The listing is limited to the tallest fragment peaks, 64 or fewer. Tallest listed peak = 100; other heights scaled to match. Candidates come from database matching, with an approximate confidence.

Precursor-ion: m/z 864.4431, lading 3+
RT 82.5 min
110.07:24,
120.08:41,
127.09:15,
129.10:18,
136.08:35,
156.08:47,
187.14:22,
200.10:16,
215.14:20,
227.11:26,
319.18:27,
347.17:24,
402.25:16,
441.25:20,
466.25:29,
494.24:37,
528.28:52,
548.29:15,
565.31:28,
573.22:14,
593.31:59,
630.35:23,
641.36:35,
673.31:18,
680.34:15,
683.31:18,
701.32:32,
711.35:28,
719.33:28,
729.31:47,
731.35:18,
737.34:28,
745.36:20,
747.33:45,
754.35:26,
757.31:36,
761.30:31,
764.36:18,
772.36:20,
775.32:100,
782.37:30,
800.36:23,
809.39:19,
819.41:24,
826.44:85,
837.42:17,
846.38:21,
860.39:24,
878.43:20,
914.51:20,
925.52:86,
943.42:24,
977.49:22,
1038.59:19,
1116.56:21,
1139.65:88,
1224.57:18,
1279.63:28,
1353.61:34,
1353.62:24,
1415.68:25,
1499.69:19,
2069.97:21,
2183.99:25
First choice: AAGFFVSTGTGGGNEVTIVNALSTLAH 99%
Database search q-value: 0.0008
Termini: one end was not made by the enzyme
Order not fixed by the main ion series: A1-G3, T8-N14, N20-A21, T24-L25
Peak annotations: {"156.08": "y1", "227.11": "y2", "441.25": "y4", "528.28": "y5", "641.36": "y6", "826.44": "y8", "925.52": "y9", "1038.59": "y10", "1139.65": "y11", "200.10": "b3", "347.17": "b4", "494.24": "b5", "593.31": "b6", "680.34": "b7", "1224.57": "b14", "1353.61": "b15", "319.18": "a4", "466.25": "a5", "565.31": "a6", "110.07": "immonium H", "120.08": "immonium F"}

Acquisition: The proteins were cleaved with trypsin.